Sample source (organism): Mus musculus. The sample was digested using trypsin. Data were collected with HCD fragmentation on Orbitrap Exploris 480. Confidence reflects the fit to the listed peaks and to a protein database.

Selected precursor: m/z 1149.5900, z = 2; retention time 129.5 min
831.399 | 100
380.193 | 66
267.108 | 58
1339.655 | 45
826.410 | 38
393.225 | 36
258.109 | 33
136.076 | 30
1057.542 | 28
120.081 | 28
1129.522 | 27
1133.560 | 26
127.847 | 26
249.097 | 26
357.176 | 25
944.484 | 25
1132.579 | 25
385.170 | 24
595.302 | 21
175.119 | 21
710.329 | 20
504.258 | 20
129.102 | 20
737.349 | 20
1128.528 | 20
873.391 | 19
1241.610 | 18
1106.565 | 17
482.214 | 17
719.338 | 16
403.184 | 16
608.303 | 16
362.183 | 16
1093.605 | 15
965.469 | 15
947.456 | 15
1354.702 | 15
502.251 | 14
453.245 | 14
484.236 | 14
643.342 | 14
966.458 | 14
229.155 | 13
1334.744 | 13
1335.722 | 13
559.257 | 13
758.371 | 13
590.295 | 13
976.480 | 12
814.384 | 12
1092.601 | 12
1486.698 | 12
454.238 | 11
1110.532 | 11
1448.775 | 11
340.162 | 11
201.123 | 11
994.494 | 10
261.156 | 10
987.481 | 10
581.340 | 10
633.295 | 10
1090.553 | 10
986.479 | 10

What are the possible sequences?
1. EHLIDELDYILLPTEGWNK [0.99]

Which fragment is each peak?
129.10 is y_1-H2O+ | 136.08 is imm(Y) | 249.10 is b_2-H2O+ | 261.16 is y_2+ | 267.11 is b_2+ | 362.18 is b_3-H2O+ | 380.19 is b_3+ | 385.17 is int. PTEG | 504.26 is y_4+ | 590.30 is b_5-H2O+ | 608.30 is b_5+ | 633.30 is y_5+ | 719.34 is b_6-H2O+ | 737.35 is b_6+ | 814.38 is y_7-NH3+ | 831.40 is y_7+ | 944.48 is y_8+ | 947.46 is b_8-H2O+ | 965.47 is b_8+ | 1128.53 is b_9+ | 1129.52 is b_9+ isotope | 1241.61 is b_10+ | 1354.70 is b_11+

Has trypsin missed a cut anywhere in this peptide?
No missed cleavages.

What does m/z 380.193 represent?
The peak at m/z 380.193 is assigned to b_3+, which represents the first 3 residues (EHL), charge 1+.